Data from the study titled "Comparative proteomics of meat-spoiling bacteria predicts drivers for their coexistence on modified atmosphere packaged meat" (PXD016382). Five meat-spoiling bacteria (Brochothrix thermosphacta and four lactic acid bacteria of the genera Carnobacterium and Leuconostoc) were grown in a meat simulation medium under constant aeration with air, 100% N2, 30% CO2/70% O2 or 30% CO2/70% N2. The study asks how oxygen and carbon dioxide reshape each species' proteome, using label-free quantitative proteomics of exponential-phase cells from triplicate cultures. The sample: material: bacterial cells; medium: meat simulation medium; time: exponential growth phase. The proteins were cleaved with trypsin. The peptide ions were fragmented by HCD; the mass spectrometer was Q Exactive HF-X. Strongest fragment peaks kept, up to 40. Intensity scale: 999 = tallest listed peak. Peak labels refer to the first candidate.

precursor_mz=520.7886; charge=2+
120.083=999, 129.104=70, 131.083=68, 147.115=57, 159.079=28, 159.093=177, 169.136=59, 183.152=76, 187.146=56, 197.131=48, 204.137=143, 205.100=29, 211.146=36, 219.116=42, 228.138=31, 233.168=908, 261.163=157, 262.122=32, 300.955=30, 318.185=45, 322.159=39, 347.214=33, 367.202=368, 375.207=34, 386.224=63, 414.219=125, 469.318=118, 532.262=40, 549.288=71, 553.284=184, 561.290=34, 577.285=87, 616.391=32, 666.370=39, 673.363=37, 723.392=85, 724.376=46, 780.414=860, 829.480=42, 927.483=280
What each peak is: 120.083: F immonium, 129.104: y1-H2O, 147.115: y1, 159.093: W immonium, 204.137: y2, 205.100: FG internal, 228.138: GGL internal, 233.168: a2, 261.163: b2, 262.122: FGG internal, 318.185: b3, 347.214: a4, 367.202: y3, 375.207: b4, 414.219: GGLW internal, 553.284: y4, 666.370: y5, 723.392: y6, 780.414: y7, 927.483: y8
Sequences that fit:
- LFGGLWYGK - 0.99
Mods: none
Chemical formula: C53H73N11O11
Error: +13.0 ppm
Matched intensity: 82%
Bond coverage: 8 of 8
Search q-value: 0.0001
Order taken from the database: none